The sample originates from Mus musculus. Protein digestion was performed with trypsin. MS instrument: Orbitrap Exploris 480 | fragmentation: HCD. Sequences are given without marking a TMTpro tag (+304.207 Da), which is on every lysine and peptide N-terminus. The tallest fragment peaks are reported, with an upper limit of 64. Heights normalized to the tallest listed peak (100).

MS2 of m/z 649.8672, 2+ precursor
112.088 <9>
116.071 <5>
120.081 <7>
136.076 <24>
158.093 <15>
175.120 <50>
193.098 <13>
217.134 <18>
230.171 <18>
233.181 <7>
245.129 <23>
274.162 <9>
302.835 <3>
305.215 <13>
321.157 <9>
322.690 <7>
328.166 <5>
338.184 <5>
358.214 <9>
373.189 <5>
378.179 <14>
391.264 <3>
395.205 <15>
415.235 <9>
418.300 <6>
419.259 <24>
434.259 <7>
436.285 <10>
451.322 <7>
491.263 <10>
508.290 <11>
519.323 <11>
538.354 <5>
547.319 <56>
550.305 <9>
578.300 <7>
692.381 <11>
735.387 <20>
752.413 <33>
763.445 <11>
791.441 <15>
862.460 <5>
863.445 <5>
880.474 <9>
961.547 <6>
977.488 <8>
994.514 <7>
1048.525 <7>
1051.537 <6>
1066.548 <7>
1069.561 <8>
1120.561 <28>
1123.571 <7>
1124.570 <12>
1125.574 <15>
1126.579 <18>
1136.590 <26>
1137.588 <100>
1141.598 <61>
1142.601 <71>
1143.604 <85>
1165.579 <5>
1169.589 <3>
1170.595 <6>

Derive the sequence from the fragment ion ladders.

Precursor at m/z 649.8672 and 2+, hence neutral mass 1297.720 Da.

From the C-terminus, the y series, with water plus one proton (19.018) as its origin:
y1 175.120: +156.102 = R
y2 338.184: +163.064 = Y
y3 395.205: +57.021 = G
y4 508.290: +113.085 = L/I
y6 752.413: +244.123 = a gap consistent with F + P, or L/I + M
y7 880.474: +128.061 = Q
Beyond the last y ion, up to the whole peptide (MH+): 418.25 = N with the terminal +304.21

The b series goes from the N-terminus, and its starting value is a proton (1.007):
b1 419.259: +418.252 = N with the terminal +304.21
b2 547.319: +128.060 = Q
b4 791.441: +244.122 = a gap consistent with F + P, or L/I + M
b6 961.547: +170.106 = a gap consistent with A + V, or G + L/I
Taking water and the last b ion from MH+ leaves 319.17 = a gap consistent with R + Y

Result: NQ[244.122]LGYR, incomplete where a mass is shown. L is written for L/I.

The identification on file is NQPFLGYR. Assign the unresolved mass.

Gap 244.122 -> PF (244.121)
The whole peptide comes to 1297.710 Da, against 1297.720 measured.

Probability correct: 0.99
Assigned peaks: imm. R-NH3 (112.088), imm. F (120.081), imm. Y (136.076), y1-NH3 (158.093), y1 (175.120), tag ion (305.215), y2-NH3 (321.157), y2 (338.184), PFL internal (358.214), QPF internal (373.189), y3-NH3 (378.179), a1 (391.264), y3 (395.205), PFLG internal (415.235), b1 (419.259), y4-NH3 (491.263), y4 (508.290), a2 (519.323), b2 (547.319), PFLGY internal (578.300), y6-NH3 (735.387), y6 (752.413), a4 (763.445), b4 (791.441), y7-NH3 (863.445), y7 (880.474), b6 (961.547)